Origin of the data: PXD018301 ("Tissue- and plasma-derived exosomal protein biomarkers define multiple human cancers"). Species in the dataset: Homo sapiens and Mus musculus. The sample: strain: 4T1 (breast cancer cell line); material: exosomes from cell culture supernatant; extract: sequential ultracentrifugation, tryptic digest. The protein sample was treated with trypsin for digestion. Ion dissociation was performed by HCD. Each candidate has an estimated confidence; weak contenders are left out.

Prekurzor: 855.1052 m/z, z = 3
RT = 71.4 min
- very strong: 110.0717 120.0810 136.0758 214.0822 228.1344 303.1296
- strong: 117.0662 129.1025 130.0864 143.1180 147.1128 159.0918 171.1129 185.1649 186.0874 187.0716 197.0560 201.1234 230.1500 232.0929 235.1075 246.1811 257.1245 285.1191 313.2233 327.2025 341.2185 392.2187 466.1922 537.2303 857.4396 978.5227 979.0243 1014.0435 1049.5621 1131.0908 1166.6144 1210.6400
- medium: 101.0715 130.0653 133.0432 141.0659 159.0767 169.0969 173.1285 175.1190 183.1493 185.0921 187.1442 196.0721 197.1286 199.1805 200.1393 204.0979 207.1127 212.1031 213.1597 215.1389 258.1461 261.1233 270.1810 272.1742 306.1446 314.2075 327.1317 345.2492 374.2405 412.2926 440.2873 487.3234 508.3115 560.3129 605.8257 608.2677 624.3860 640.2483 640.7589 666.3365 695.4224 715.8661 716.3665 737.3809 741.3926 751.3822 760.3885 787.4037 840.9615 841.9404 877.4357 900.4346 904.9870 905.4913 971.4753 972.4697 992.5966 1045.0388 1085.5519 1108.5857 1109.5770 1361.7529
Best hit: [Carbamidomethyl]-SSAYAAFQYRPPSTWLTAYVVK 75%
Interpreted peaks:
ion	m/z
Q immonium	101.07
a_1	117.07
F immonium	120.08
y_1-H2O	129.10
y_1-NH3	130.09
Y immonium	136.08
y_1	147.11
W immonium	159.09
y_3^2	173.13
a_2	204.10
b_2-H2O	214.08
b_2	232.09
y_2	246.18
b_3-H2O	285.12
b_3	303.13
internal-AYA	306.14
y_3	345.25
b_4	466.19
y_4	508.31
b_5	537.23
b_6	608.27
y_14^2	840.96
y_15^2	904.99
y_15^2 isotope	905.49
y_16^2	978.52
y_16^2 isotope	979.02
y_17^2	1014.04
y_18^2	1049.56
y_19^2	1131.09
y_20^2	1166.61
y_12	1361.75